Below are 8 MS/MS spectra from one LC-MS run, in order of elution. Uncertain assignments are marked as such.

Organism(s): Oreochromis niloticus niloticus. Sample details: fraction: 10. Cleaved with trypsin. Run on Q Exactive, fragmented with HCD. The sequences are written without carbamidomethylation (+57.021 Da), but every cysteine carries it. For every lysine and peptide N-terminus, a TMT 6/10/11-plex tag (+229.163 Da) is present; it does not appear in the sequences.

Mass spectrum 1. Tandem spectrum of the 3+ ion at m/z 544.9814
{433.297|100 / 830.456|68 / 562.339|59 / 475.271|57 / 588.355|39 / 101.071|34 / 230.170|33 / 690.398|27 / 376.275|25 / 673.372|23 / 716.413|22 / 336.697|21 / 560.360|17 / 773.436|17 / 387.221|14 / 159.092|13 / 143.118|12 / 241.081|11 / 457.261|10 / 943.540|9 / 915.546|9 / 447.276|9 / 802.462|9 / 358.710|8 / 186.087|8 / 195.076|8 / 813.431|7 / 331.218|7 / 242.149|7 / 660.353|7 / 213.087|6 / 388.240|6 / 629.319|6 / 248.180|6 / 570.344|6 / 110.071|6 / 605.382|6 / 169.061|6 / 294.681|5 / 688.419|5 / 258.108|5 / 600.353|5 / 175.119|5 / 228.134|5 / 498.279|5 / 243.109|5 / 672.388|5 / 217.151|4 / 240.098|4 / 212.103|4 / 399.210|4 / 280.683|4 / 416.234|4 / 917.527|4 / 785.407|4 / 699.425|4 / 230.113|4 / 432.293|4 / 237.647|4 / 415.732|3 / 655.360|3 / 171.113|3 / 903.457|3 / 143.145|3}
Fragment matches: [(433.297, "y2"), (830.456, "b7"), (562.339, "y3"), (475.271, "b3"), (588.355, "b4"), (101.071, "imm Q"), (230.170, "intact tag"), (690.398, "y4"), (376.275, "y1"), (673.372, "y4-NH3"), (716.413, "b5"), (336.697, "y4-H2O++"), (560.360, "a4"), (773.436, "b6"), (143.118, "int(GL-CO)"), (457.261, "b3-H2O"), (943.540, "b8"), (915.546, "a8"), (447.276, "a3"), (802.462, "a7"), (186.087, "int(QG)"), (813.431, "b7-NH3"), (331.218, "b1"), (242.149, "int(IQ)"), (388.240, "b2"), (570.344, "b4-H2O"), (688.419, "a5"), (258.108, "int(QE)"), (228.134, "int(GGL)"), (243.109, "int(QGG)"), (672.388, "y4-H2O"), (217.151, "y2++"), (240.098, "int(QE-H2O)"), (917.527, "y7"), (230.113, "int(QE-CO)"), (171.113, "int(GL)")]
Best hit: TGSIQGGLQEGK [almost certain]
Share of listed intensity explained: 81%; Cleavages seen: 11 of 11; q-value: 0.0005; Source protein: Galectin (lgals9l3, I3KBZ5); Location: 17-28

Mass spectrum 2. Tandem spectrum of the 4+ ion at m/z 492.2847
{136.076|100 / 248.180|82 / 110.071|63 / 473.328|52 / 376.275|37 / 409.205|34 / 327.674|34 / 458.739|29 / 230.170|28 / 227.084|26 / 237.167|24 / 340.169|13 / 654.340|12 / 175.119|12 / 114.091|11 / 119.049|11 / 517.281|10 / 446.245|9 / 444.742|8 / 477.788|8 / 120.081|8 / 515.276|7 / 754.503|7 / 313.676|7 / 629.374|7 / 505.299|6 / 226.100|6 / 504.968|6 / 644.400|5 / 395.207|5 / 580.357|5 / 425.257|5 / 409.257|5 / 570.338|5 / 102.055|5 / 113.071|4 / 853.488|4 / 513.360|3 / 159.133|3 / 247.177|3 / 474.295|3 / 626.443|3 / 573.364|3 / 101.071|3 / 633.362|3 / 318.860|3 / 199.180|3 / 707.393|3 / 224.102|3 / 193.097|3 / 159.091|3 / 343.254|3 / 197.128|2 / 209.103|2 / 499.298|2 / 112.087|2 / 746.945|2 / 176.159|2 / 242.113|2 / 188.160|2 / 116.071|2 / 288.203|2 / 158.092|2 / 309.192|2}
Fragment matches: [(136.076, "imm Y"), (110.071, "imm H"), (473.328, "y2"), (376.275, "y1"), (409.205, "b5++"), (327.674, "b4++"), (458.739, "b6++"), (230.170, "intact tag"), (237.167, "y2++"), (654.340, "b4"), (517.281, "b3"), (446.245, "b2"), (515.276, "b7++"), (102.055, "imm E"), (209.103, "int(AH)")]
Best hit: TDAHYVLIEGYPK isolated at M+2 [highly likely]
Share of listed intensity explained: 58%; Cleavages seen: 8 of 12; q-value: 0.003; Source protein: Hemopexin (hpxb, I3K1M4); Location: 320-332

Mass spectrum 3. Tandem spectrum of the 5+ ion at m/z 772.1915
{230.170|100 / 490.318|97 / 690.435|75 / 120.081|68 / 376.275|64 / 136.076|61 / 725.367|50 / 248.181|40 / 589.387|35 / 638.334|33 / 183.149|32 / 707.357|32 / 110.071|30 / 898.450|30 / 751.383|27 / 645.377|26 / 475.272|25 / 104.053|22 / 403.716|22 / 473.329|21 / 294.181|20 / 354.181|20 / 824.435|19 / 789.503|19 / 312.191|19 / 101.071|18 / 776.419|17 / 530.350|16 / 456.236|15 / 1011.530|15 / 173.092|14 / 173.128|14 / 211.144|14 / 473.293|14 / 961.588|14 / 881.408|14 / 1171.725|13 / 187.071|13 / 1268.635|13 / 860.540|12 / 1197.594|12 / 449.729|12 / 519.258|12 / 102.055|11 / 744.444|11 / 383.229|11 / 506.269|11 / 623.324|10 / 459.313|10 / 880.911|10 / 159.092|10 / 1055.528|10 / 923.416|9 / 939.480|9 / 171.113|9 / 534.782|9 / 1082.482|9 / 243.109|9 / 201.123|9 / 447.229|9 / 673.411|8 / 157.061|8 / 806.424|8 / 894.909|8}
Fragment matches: [(230.170, "intact tag"), (490.318, "y2"), (690.435, "y4"), (120.081, "imm F"), (376.275, "y1"), (136.076, "imm Y"), (725.367, "b5"), (589.387, "y3"), (638.334, "b4"), (183.149, "int(PI-CO)"), (707.357, "b5-H2O"), (475.272, "b3"), (104.053, "imm M"), (294.181, "int(TPI-H2O)"), (824.435, "b6"), (789.503, "y5"), (312.191, "int(TPI)"), (101.071, "imm Q"), (173.092, "int(TA)"), (173.128, "int(VT-CO)"), (211.144, "int(PI)"), (473.293, "y2-NH3"), (961.588, "y7"), (1171.725, "y9"), (860.540, "y6"), (383.229, "int(PITA)"), (1055.528, "b9"), (171.113, "int(GL)"), (243.109, "int(GGQ)"), (201.123, "int(VT)"), (673.411, "y4-NH3"), (806.424, "b6-H2O")]
Best hit: SSAYSVSSGM[Oxidation]GGSGGMGFGFGGGLGGQTPITAVTVNK isolated at M+2 [about even]; or SSAYSVSSGMGGSGGM[Oxidation]GFGFGGGLGGQTPITAVTVNK isolated at M+2 [less likely]
Positional isomers that this scan does not fully resolve.
Source protein: Keratin 8 (krt8, I3JRI8); Location: 55-91

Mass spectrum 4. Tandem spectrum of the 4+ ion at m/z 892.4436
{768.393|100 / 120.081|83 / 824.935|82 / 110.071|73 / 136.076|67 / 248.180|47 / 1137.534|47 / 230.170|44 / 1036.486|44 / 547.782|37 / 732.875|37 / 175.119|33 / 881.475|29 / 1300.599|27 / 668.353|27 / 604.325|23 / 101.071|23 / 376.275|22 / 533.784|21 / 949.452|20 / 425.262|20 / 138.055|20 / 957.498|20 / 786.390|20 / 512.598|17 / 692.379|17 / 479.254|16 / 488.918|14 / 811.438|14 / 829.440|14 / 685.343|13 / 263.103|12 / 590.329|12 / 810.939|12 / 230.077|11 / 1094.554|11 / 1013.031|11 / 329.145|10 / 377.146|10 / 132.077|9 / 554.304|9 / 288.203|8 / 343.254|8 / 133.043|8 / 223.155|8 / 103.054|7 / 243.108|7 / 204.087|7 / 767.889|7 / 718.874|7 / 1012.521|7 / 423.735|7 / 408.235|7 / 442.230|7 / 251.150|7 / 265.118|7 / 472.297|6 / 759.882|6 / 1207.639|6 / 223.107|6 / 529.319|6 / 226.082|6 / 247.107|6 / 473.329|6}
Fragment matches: [(768.393, "b11++"), (120.081, "imm F"), (824.935, "b12++"), (110.071, "imm H"), (136.076, "imm Y"), (1137.534, "y9"), (230.170, "intact tag"), (1036.486, "y8"), (547.782, "b7++"), (732.875, "b10++"), (175.119, "y1"), (881.475, "b13++"), (1300.599, "y10"), (668.353, "b9++"), (604.325, "b8++"), (101.071, "imm Q"), (949.452, "y7"), (425.262, "y3"), (957.498, "b6"), (786.390, "y6"), (512.598, "b11+++"), (692.379, "b4"), (479.254, "b6++"), (488.918, "b10+++"), (829.440, "b5"), (685.343, "y5"), (263.103, "int(FD)"), (230.077, "int(DN)"), (1094.554, "b7"), (1013.031, "b15++ isotope"), (329.145, "int(QEA)"), (377.146, "int(FDN)"), (554.304, "y4"), (288.203, "y2"), (343.254, "b1"), (223.155, "int(HI-CO)"), (243.108, "int(NQ)"), (1012.521, "b15++"), (408.235, "y3-NH3"), (442.230, "int(IQEA)"), (251.150, "int(HI)"), (265.118, "int(YT)"), (472.297, "b2"), (759.882, "b11-NH3++"), (1207.639, "b8"), (529.319, "b3"), (247.107, "int(YT-H2O)")]
Best hit: LEGYHQHIQEALIFDNQYTSYTMEHLR isolated at M+1 [highly likely]
Share of listed intensity explained: 84%; Cleavages seen: 24 of 26; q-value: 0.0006; Source protein: Actinin alpha 4 (ACTN4, A0A669F440); Location: 695-721

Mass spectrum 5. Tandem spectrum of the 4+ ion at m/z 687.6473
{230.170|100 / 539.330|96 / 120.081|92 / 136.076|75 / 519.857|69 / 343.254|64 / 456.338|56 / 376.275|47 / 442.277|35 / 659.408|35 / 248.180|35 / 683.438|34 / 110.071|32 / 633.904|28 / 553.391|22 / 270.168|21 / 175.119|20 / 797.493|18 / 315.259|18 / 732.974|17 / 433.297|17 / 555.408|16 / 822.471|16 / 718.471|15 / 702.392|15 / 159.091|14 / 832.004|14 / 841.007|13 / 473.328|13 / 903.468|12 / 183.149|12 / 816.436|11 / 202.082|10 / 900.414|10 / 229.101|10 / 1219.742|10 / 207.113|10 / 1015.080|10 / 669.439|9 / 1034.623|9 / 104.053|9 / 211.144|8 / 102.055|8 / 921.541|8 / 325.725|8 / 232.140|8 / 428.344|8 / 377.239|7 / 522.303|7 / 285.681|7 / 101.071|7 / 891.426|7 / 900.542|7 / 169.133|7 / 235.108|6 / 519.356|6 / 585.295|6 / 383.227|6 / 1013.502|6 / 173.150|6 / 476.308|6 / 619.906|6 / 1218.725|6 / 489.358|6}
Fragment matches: [(230.170, "intact tag"), (539.330, "y5"), (120.081, "imm F"), (136.076, "imm Y"), (519.857, "b5++"), (343.254, "b1"), (456.338, "b2"), (442.277, "y4"), (553.391, "b3"), (270.168, "y5++"), (175.119, "y1"), (315.259, "a1"), (702.392, "y6"), (903.468, "y8"), (183.149, "int(IP-CO)"), (816.436, "y7"), (202.082, "int(SN)"), (207.113, "int(SF-CO)"), (104.053, "imm M"), (211.144, "int(IP)"), (102.055, "imm E"), (232.140, "y2"), (428.344, "a2"), (522.303, "y5-NH3"), (101.071, "imm Q"), (235.108, "int(SF)")]
Best hit: LIPQKPM[Oxidation]VVESFSNYPPLGR isolated at M+1 [more likely than not]; or LIPQKP[Oxidation]MVVESFSNYPPLGR isolated at M+1 [less likely]
Positional isomers that this scan does not fully resolve.

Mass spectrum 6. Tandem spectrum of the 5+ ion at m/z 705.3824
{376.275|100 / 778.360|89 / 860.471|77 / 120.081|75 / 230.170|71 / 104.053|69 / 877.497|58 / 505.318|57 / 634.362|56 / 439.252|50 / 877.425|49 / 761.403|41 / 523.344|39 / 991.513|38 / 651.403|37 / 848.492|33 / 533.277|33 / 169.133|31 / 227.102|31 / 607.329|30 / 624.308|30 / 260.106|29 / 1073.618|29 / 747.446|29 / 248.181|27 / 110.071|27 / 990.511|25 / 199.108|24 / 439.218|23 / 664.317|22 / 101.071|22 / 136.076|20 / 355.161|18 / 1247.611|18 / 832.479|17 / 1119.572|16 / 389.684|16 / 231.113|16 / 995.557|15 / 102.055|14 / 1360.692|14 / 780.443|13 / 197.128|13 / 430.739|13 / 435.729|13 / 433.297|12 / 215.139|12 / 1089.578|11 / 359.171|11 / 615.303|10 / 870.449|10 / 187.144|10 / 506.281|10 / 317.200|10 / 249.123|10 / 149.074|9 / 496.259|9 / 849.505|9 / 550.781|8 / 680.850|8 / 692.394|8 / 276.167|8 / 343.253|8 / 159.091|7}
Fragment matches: [(376.275, "y1"), (778.360, "b5"), (860.471, "y5-NH3"), (120.081, "imm F"), (230.170, "intact tag"), (104.053, "imm M"), (877.497, "y5"), (439.252, "y5++"), (877.425, "b6"), (523.344, "y2"), (991.513, "b7 isotope"), (651.403, "y3"), (533.277, "b3"), (169.133, "int(VP-CO)"), (227.102, "int(PE)"), (1073.618, "y7"), (990.511, "b7"), (199.108, "int(PE-CO)"), (664.317, "b4"), (101.071, "imm Q"), (355.161, "int(PEQ)"), (231.113, "int(FT-H2O)"), (102.055, "imm E"), (780.443, "y4"), (197.128, "int(VP)"), (430.739, "y5-NH3++"), (1089.578, "b8"), (870.449, "int(PNKDGE)"), (317.200, "b1"), (249.123, "int(FT)")]
Best hit: SSEMNVLVPNKDGEFTEIPVPEQFK isolated at M+1 [highly likely]
Share of listed intensity explained: 63%; Cleavages seen: 13 of 24; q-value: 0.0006; Source protein: Adenylyl cyclase-associated protein (CAP1, I3K7S3); Location: 431-455

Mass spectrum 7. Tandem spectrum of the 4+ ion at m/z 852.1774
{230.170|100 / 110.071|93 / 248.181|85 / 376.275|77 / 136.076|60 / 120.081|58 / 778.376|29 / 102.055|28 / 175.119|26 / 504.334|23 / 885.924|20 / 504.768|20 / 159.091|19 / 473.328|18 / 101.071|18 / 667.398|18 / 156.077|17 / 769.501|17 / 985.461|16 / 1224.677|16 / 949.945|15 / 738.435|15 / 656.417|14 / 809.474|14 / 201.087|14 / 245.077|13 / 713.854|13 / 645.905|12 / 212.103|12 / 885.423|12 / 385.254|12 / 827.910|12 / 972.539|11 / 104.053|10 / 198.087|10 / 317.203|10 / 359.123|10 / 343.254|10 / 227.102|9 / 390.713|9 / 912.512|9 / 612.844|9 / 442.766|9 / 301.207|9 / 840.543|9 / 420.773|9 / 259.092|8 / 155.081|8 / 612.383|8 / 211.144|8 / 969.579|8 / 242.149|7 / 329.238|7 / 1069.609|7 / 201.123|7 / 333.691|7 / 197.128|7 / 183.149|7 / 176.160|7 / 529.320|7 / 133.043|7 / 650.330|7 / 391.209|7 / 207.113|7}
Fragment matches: [(230.170, "intact tag"), (376.275, "y1"), (136.076, "imm Y"), (102.055, "imm E"), (504.334, "y2"), (101.071, "imm Q"), (667.398, "y3"), (738.435, "y4"), (809.474, "y5"), (972.539, "y6"), (104.053, "imm M"), (912.512, "b6-CH4SO"), (329.238, "b1"), (133.043, "imm C(cam)")]
Best hit: VLCQM[Oxidation]VPCGAEEVDEAIQSAYAAYQK isolated at M+1 [more likely than not]; or VLCQMVP[Oxidation]CGAEEVDEAIQSAYAAYQK isolated at M+1 [less likely]
Positional isomers that this scan does not fully resolve.
Source protein: Aldehyde dehydrogenase 9 family, member A1a, tandem duplicate 2 (ALDH9A1, A0A669CND6); Location: 50-75

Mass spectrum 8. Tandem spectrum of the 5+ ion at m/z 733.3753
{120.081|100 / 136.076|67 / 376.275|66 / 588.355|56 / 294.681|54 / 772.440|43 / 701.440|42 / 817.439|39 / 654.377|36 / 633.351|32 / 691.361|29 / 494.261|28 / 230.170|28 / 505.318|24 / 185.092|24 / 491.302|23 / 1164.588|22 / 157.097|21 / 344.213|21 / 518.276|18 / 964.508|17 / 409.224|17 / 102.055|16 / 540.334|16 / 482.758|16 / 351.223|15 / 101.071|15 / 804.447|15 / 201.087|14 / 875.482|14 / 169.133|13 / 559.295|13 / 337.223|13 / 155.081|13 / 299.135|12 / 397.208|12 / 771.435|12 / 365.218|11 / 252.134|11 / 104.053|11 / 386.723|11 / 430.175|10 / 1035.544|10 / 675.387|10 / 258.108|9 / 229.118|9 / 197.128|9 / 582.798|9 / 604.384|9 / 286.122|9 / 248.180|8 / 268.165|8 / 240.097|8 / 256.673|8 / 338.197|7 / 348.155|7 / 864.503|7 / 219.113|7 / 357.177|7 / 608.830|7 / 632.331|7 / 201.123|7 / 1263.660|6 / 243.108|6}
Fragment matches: [(120.081, "imm F"), (136.076, "imm Y"), (376.275, "y1"), (588.355, "y3"), (294.681, "y3++"), (772.440, "y5"), (817.439, "b5"), (654.377, "b4"), (633.351, "y10++"), (494.261, "int(PPGIE)"), (230.170, "intact tag"), (185.092, "int(PS)"), (491.302, "y2"), (1164.588, "b8"), (157.097, "int(PS-CO)"), (344.213, "b1"), (964.508, "b6"), (102.055, "imm E"), (540.334, "b3"), (101.071, "imm Q"), (201.087, "int(AE)"), (169.133, "int(PV-CO)"), (155.081, "int(PG)"), (299.135, "int(PSN)"), (397.208, "int(PGIE)"), (365.218, "int(PPGI)"), (252.134, "int(PPG)"), (104.053, "imm M"), (386.723, "y5++"), (430.175, "int(PSNM)"), (1035.544, "b7"), (675.387, "y4"), (258.108, "int(EQ)"), (229.118, "int(EV)"), (197.128, "int(PV)"), (268.165, "int(PGI)"), (240.097, "int(EQ-H2O)"), (338.197, "y4++"), (348.155, "int(FAE)"), (219.113, "int(FA)"), (357.177, "int(VEQ)"), (201.123, "int(EV-CO)"), (1263.660, "b9")]
Best hit: NPVNYFAEVEQLAFDPSNMPPGIEPSPDK isolated at M+2 [highly likely]
Share of listed intensity explained: 76%; Cleavages seen: 14 of 28; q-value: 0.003